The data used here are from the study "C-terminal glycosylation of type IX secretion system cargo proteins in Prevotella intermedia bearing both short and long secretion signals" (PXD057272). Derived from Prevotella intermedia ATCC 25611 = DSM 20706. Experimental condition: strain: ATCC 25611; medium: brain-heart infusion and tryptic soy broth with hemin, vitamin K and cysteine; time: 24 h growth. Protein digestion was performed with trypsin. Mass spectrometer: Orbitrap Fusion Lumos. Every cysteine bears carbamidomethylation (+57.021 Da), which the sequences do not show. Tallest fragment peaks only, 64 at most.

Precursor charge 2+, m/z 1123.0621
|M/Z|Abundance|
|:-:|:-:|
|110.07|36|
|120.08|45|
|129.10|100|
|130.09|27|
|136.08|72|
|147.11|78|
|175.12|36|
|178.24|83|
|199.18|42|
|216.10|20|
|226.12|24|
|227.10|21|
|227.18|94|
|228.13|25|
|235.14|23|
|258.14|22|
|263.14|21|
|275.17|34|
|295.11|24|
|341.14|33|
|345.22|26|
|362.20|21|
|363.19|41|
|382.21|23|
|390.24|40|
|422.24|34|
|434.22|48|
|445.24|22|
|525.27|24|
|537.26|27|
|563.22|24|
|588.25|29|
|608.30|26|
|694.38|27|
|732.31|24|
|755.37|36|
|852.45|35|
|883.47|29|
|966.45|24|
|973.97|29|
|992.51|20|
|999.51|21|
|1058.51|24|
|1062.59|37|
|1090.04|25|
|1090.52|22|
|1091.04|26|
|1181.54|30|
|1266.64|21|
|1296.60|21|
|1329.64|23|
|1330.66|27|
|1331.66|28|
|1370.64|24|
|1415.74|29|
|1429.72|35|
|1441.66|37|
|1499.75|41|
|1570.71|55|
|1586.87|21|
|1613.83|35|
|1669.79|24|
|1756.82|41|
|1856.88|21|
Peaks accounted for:
147.11: y1 +K
275.17: y3 +GA
422.24: y4 +F
537.26: y5 +D
608.30: y6 +A
755.37: y7 +F
883.47: y8 +K
1370.64: y12
1441.66: y13 +A
1570.71: y14 +E
1669.79: y15 +V
1756.82: y16 +S
227.18: b2 +IL
390.24: b3 +Y
129.10: y1-H2O
130.09: y1-NH3
258.14: y3-NH3
199.18: a2
120.08: imm. F
136.08: imm. Y
Possible identities:
  ILYVSVEADDEQKFADFGAK 90%
Modifications: none; Theoretical neutral mass: 2244.0950 Da; Intensity explained: 41%; Cleavages seen: 14 of 19; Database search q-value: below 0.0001; From protein: Na(+)-translocating NADH-quinone reductase subunit A (nqrA, A0A2M8TJM8); Protein positions: 90-109; Measured neutral mass: 2244.110 Da; Residues whose order the peaks leave open: D9-Q12, G18-A19